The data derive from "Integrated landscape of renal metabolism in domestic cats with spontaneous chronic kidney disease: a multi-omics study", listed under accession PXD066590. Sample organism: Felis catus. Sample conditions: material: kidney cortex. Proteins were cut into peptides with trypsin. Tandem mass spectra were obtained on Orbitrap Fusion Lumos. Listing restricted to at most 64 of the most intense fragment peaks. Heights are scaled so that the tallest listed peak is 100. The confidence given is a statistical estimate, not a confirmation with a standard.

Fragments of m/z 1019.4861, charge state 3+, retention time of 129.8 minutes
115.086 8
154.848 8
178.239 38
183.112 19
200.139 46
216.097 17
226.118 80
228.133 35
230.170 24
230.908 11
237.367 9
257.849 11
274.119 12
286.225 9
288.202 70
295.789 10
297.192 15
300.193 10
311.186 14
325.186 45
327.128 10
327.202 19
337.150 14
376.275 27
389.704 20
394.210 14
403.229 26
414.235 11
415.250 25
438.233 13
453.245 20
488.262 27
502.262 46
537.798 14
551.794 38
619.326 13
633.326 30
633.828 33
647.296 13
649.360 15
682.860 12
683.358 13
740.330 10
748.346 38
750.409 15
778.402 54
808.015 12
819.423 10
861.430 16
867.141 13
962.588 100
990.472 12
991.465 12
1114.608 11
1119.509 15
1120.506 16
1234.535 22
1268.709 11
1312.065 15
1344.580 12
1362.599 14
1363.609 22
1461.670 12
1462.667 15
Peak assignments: 288.202: y2+ | 403.229: y3+ | 647.296: y5+ | 748.346: y6+ | 861.430: y7+ | 990.472: y8+ | 1119.509: y9+ | 1234.535: y10+ | 1362.599: y11+ | 1461.670: y12+ | 228.133: b2+ | 327.202: b3+ | 414.235: b4+ | 1344.580: y11-H2O+ | 200.139: a2+ | 300.193: LVS internal | 325.186: PQV internal | 453.245: QPQV internal | 1120.506: y9+ M+1 | 1363.609: y11+ M+1 | 1462.667: y12+ M+1
Interpretation: NLVSWESQAQPQVQVQDEEITEDDLR
Estimated confidence: very high, 99%
Molecular formula: C129H202N36O50
Calculated monoisotopic mass: 3055.4371 Da
Share of listed intensity explained: 35%
Cleavages seen: 13 of 25
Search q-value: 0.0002
Protein: Syntaxin-7 (STX7, A0ABI7XL53)
Organism: Felis catus
Order taken from the database: N1-L2, W5-Q14, E22-D23, L25-R26